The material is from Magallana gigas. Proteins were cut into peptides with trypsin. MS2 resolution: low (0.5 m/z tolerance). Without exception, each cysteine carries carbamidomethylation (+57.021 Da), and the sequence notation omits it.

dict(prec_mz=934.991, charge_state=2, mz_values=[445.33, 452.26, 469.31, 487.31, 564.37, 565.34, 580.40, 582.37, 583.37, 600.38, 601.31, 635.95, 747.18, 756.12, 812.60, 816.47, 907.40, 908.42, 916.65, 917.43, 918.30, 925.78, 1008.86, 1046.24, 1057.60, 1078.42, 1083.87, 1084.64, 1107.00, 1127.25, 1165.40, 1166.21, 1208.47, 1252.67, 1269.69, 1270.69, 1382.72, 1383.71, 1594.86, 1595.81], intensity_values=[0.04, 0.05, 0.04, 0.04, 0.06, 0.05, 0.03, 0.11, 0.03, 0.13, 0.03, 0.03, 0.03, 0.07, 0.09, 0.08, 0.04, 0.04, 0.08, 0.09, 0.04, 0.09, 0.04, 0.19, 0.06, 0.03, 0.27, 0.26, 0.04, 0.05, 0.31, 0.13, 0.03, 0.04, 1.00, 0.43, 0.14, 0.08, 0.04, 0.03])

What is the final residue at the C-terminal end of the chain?
Lysine [K].

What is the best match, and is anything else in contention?
- TGSIQLPDLQNQEAVQK (99%)

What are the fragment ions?
- y11, 1269.69
- y11 isotope, 1270.69
- y12, 1382.72
- b6, 600.38
- b6-H2O, 582.37
- y14(2+) or b8, 812.60
- y7, 816.47
- y12 isotope, 1383.71
- y13(2+), 756.12
- y9, 1057.60
- b5, 487.31
- b9-H2O, 907.40
- b15, 1594.86
- b5-H2O, 469.31
- y4, 445.33
- y11-NH3, 1252.67
- b15 isotope, 1595.81
- b6 isotope, 601.31

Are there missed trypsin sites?
No site was missed.

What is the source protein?
Mitochondrial import receptor subunit TOM20 homolog (CGI_10024362, K1PSL3), residues 61 to 77 (not unique: other genes encoding it, 1).

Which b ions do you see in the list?
b5, b6 and b15.

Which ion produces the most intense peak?
mz=1269.69; ion=y11; description=the last 11 residues (PDLQNQEAVQK), charge 1+